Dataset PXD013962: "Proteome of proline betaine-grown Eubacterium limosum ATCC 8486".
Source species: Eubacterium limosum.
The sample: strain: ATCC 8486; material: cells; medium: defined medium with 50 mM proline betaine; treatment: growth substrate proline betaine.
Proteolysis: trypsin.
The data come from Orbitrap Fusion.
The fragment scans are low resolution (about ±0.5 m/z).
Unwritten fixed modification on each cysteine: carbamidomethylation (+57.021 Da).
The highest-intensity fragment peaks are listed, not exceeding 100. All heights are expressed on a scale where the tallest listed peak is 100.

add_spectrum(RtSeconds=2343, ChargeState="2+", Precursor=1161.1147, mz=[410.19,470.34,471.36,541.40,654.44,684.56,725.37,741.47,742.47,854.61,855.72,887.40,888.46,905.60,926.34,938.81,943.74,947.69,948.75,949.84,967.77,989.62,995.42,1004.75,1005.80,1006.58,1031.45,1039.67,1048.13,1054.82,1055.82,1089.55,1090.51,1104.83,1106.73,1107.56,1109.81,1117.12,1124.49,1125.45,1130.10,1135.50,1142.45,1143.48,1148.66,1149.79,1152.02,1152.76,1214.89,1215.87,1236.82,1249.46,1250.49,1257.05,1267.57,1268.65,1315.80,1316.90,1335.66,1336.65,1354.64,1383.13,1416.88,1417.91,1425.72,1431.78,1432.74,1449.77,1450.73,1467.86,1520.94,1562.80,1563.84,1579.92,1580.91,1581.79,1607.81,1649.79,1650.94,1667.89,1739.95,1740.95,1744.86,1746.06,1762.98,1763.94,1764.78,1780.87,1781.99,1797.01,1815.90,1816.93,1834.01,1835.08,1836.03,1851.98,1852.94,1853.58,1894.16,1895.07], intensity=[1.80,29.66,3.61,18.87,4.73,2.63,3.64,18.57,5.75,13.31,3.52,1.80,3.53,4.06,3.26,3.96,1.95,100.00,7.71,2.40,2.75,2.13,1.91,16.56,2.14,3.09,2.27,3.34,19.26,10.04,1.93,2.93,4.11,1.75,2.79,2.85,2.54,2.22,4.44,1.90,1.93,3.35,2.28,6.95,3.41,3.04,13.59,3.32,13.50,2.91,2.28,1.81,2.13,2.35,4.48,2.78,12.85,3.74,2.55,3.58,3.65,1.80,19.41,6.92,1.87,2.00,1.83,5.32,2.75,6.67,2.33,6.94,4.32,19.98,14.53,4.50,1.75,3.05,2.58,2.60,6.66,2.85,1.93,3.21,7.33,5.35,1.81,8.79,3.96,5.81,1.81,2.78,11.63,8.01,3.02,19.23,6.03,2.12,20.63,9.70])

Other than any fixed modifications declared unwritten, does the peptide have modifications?
None to report.

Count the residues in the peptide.
Number of residues: 21.

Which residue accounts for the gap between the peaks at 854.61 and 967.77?
The gap amounts to 113.16; the matching residue is leucine or isoleucine (L/I) at residue mass 113.08.

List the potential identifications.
{"LLSNPGCYTTCSILSLAPLLK": "secure, 99%"}

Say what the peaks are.
y4 (470.34) | y4 M+1 (471.36) | y5 (541.40) | y6 (654.44) | b7-NH3 (725.37) | y7 (741.47) | y8 (854.61) | y8 M+1 (855.72) | b8-NH3 (888.46) | b8 (905.60) | y17^2+ (947.69) | y9 (967.77) | b9-NH3 (989.62) | y18^2+ (1004.75) | b9 (1006.58) | y19^2+ (1048.13) | y10 (1054.82) | y10 M+1 (1055.82) | b10-H2O (1089.55) | b10-NH3 (1090.51) | b10 (1107.56) | parent-H2O^2+ (1152.02) | y11 (1214.89) | y11 M+1 (1215.87) | b11-NH3 (1250.49) | b11 (1267.57) | b11 M+1 (1268.65) | y12 (1315.80) | y12 M+1 (1316.90) | b12-H2O (1336.65) | b12 (1354.64) | y13 (1416.88) | y13 M+1 (1417.91) | b13-H2O (1449.77) | y14 (1579.92) | y14 M+1 (1580.91) | b15-H2O (1649.79) | b15 (1667.89) | y15 (1739.95) | y15 M+1 (1740.95) | b16-H2O (1762.98) | b16 (1780.87) | b16 M+1 (1781.99) | y16 (1797.01) | b17-H2O (1834.01) | b17-H2O M+1 (1835.08) | b17 (1851.98) | b17 M+1 (1852.94) | y17 (1894.16) | y17 M+1 (1895.07)

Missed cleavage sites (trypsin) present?
None.

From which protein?
N-acetyl-gamma-glutamyl-phosphate reductase (argC, A0AAC9W4J3), residues 144 to 164.